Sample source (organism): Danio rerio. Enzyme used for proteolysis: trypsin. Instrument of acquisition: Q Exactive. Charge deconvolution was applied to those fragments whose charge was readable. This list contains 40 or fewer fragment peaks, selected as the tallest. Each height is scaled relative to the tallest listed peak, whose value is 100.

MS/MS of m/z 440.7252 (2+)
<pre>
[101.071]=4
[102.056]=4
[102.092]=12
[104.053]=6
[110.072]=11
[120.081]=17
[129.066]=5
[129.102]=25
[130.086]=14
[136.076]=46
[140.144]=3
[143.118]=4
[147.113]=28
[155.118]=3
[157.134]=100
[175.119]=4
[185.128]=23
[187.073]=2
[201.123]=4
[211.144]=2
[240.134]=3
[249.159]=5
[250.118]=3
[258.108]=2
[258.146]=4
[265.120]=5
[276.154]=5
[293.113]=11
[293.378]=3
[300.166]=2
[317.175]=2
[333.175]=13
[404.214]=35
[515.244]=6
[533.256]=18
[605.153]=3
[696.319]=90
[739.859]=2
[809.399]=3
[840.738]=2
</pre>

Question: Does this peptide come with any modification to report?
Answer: No, nothing to report.

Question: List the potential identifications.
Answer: ALYEAGEK - very high

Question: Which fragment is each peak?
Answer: 157.134 (a2), 696.319 (y6), 136.076 (imm. Y), 404.214 (y4), 147.113 (y1), 129.102 (y1-H2O), 185.128 (b2), 533.256 (y5), 130.086 (y1-NH3), 333.175 (y3), 293.113 (YE internal), 515.244 (y5-H2O), 276.154 (y2), 265.120 (YE-CO internal), 129.066 (AG internal), 102.056 (imm. E), 101.071 (AG-CO internal), 258.146 (y2-H2O), 809.399 (y7), 187.073 (GE internal), 258.108 (EAG internal)

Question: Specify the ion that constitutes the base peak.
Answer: Ion a2 is the peak at m/z 157.134: the first 2 residues (AL), charge 1+, minus CO.

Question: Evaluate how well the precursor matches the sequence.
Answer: theoretical_mz=440.7242; error=+2.3 ppm.